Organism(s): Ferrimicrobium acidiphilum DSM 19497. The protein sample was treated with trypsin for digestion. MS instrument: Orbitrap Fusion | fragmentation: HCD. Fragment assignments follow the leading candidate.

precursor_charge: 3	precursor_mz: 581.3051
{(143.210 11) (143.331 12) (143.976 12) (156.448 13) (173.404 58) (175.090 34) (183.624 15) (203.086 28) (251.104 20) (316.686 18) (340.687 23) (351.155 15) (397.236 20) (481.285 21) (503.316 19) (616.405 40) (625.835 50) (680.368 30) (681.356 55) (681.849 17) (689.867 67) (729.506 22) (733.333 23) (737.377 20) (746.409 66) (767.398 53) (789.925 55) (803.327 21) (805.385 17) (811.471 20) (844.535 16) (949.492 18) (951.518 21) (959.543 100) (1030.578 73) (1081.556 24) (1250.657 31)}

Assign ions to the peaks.
b(2)	251.104
y(5)^2	340.687
y(11)^2	625.835
y(5)	680.368
y(12)-NH3^2	681.356
y(12)^2	689.867
y(13)^2	746.409
y(6)	767.398
y(14)^2	789.925
y(8)	951.518
y(11)	1250.657

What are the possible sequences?
YSLQAVEAISEKEFK (almost certain)

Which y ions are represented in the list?
y5, y6, y8, y11, y12, y13 and y14.